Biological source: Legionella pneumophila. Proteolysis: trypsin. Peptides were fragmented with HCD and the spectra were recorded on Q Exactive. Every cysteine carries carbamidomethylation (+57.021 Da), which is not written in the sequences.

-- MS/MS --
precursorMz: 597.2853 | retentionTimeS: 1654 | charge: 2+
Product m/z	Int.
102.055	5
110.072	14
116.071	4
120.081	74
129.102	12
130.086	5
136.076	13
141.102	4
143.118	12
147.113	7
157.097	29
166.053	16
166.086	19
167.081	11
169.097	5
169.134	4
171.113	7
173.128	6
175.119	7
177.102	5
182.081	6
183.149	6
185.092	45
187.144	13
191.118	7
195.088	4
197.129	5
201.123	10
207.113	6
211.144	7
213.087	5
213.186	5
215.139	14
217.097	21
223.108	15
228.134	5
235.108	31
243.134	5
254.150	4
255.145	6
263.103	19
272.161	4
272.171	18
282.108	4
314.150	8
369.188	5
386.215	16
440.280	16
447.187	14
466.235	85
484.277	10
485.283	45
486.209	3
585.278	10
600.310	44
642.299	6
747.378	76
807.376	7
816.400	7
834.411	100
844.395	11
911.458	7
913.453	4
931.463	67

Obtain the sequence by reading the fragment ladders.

The neutral mass is 1192.556 Da for the 2+ precursor at m/z 597.2853.

Start at 19.018 (water plus a proton) and follow the y series from the C-terminus:
y1 175.119: +156.101 = R
y2 272.171: +97.052 = P
y3 386.215: +114.044 = N
y4 485.283: +99.068 = V
y5 600.310: +115.027 = D
y6 747.378: +147.068 = F
y7 834.411: +87.033 = S
y8 931.463: +97.052 = P
How far from the last y ion to MH+? 262.10 = possibly D + F, or M + M

b ladder, starting at 1.007 for a proton, read from the N-terminus:
b2 263.103: +262.096 = possibly D + F, or M + M
b4 447.187: +184.084 = possibly P + S

Result: [262.096]PSFDVNPR, incomplete where a mass is shown.

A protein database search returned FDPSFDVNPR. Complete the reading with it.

Gap 262.096 -> FD (262.095)
Total: 1192.551 Da calculated, 1192.556 Da from the precursor.

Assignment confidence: 99%
Annotated peaks: 175.119 -> y1; 272.171 -> y2; 386.215 -> y3; 485.283 -> y4; 600.310 -> y5; 747.378 -> y6; 834.411 -> y7; 931.463 -> y8; 466.235 -> y8^2; 263.103 -> b2; 447.187 -> b4; 255.145 -> y2-17; 369.188 -> y3-17; 816.400 -> y7-18; 913.453 -> y8-18; 235.108 -> a2; 157.097 -> internal-PS-28; 167.081 -> internal-PS-18; 185.092 -> internal-PS; 213.087 -> internal-DP; 120.081 -> Imm-F